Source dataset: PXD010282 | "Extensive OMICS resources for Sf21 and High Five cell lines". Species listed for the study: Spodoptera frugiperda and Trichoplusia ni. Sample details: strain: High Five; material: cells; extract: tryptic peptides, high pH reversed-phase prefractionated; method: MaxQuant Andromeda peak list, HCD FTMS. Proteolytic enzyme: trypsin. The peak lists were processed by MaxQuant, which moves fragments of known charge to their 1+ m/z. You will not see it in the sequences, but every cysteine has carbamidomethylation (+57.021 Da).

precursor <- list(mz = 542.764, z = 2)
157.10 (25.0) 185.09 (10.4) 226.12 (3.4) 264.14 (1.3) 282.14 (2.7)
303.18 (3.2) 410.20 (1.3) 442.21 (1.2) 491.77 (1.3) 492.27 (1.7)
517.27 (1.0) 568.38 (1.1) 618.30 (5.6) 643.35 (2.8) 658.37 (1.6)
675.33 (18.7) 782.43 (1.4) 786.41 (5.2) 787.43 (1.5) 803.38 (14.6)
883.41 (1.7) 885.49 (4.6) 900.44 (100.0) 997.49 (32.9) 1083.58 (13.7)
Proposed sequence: SPPQGPQMSR
Estimated probability: 99%
Could also be: none found
PTMs: none; Chemical formula: C44H73N15O15S; Calculated monoisotopic mass: 1083.5131 Da; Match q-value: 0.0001; Observed mass: 1083.513 Da
Fragment ions:
157.10 (25.0) [a(2)] 185.09 (10.4) [b(2)] 226.12 (3.4) [int PQ] 264.14 (1.3) [b(3)-H2O] 282.14 (2.7) [b(3)]
303.18 (3.2) [?] 410.20 (1.3) [b(4)] 442.21 (1.2) [y(8)-NH3++] 491.77 (1.3) [?] 492.27 (1.7) [?]
517.27 (1.0) [?] 568.38 (1.1) [?] 618.30 (5.6) [y(5)] 643.35 (2.8) [?] 658.37 (1.6) [?]
675.33 (18.7) [y(6)] 782.43 (1.4) [?] 786.41 (5.2) [?] 787.43 (1.5) [?] 803.38 (14.6) [y(7)]
883.41 (1.7) [y(8)-NH3] 885.49 (4.6) [?] 900.44 (100.0) [y(8)] 997.49 (32.9) [y(9)] 1083.58 (13.7) [?]